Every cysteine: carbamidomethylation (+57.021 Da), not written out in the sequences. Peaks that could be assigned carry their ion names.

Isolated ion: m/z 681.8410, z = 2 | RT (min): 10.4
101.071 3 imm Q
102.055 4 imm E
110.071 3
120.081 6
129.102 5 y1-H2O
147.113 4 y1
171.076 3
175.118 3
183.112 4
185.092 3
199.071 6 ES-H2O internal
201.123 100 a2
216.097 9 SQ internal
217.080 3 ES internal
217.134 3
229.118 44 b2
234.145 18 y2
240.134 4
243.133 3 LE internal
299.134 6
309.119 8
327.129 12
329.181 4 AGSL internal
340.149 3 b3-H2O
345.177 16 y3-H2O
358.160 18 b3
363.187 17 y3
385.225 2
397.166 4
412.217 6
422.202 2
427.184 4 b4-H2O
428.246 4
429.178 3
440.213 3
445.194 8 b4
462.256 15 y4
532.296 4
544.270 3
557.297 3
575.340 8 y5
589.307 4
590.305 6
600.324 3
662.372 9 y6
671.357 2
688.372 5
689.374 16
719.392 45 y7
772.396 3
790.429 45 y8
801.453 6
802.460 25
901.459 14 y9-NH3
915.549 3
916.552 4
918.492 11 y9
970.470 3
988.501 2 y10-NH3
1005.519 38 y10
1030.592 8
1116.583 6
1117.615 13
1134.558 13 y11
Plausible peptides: {"DLESQAGSLVESK": "firm, 99%"}
Calculated mass: 1361.6674 Da; Precursor mass error: +0.0 ppm; Intensity explained: 70%; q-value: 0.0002

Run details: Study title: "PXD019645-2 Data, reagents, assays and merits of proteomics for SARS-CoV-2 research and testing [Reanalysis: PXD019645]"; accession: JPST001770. The proteins underwent trypsin digestion. Instrument of acquisition: Orbitrap Fusion Lumos.